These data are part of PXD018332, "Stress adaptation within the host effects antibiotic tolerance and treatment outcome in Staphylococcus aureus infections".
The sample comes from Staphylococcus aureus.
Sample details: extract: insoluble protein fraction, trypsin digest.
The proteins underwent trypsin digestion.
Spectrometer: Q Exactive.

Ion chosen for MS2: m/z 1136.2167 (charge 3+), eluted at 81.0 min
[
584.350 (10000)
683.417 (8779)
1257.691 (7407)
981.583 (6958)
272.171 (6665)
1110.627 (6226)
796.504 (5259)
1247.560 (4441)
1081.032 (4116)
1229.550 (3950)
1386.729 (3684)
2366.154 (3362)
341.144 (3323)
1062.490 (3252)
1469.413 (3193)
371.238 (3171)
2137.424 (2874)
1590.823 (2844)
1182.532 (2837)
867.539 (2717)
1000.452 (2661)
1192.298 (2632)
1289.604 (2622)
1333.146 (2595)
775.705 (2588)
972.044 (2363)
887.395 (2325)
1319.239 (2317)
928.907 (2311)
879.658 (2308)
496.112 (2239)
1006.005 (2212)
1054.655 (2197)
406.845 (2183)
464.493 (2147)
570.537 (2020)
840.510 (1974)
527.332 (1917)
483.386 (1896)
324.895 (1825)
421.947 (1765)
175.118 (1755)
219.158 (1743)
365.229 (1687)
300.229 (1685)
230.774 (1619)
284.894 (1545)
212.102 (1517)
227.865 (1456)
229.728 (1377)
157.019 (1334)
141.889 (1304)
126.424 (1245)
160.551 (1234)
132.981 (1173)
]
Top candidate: GQYGDVHIEFTPNETGAGFEFENAIVGGVVPR
Conf.: 90%
Modifications: none | Elemental formula: C153H224N40O49 | Calculated mass: 3405.6266 Da | Precursor mass error: +0.5 ppm | Backbone bonds with an ion: 14 of 31 | Protein match: Elongation factor G (fusA, P68790) | Position in protein: 504-535 | Species: Staphylococcus aureus | Residues whose order the peaks leave open: G1-T11, P12-A17, G18-F19, G28-V29
Peak identities:
* 175.118 = y1
* 272.171 = y2
* 371.238 = y3
* 527.332 = y5
* 584.350 = y6
* 683.417 = y7
* 796.504 = y8
* 867.539 = y9
* 981.583 = y10
* 1110.627 = y11
* 1257.691 = y12
* 1386.729 = y13
* 1590.823 = y15
* 1247.560 = b11
* 1229.550 = b11-H2O
* 928.907 = b18-NH3^2
* 212.102 = internal-PN
* 341.144 = internal-PNE